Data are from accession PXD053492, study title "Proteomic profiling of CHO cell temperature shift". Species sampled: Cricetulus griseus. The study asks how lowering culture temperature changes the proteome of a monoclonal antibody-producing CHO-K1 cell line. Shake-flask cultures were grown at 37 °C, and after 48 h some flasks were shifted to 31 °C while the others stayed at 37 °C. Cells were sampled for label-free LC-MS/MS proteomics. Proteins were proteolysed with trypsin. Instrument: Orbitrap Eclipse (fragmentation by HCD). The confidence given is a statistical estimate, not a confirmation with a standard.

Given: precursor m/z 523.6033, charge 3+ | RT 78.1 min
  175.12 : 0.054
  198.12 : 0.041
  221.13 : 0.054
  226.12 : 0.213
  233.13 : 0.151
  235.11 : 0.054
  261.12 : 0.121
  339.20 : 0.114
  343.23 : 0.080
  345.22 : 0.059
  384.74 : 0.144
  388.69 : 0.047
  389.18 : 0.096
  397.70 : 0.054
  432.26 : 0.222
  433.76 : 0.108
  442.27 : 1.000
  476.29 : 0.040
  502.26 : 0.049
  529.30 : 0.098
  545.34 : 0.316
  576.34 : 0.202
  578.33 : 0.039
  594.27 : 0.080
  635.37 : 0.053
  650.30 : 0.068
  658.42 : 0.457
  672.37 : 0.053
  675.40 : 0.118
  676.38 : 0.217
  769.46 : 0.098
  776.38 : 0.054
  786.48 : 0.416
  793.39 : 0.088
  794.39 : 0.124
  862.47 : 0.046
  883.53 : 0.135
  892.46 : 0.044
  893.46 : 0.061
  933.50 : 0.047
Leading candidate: MHPEVISVFGEPVK (prob. 90%)
Modified residues: none
Molecular formula: C72H113N17O20S
Error: -12.0 ppm
Matched intensity: 16%
From protein: Mitochondrial import inner membrane translocase subunit Tim21 (Timm21, G3IBV8)
Observed mass: 1567.788 Da
Residues the ladder does not order: M1-V5, G10-E11, P12-K14
Identified fragments: y3 (343.23); b7-H2O^2+ (388.69); b7^2+ (397.70); y5 (529.30); b5 (594.27); y6 (676.38); b7-H2O (776.38); b7 (794.39); y8 (862.47); b8 (893.46)
Another precursor seems to contribute: YPQLLSGIR, charge 2, m/z 523.80; its peaks: y1 (175.12); b2 (261.12); y3 (345.22); b3 (389.18); y4 (432.26); y5 (545.34); y6 (658.42); y7 (786.48); y8 (883.53)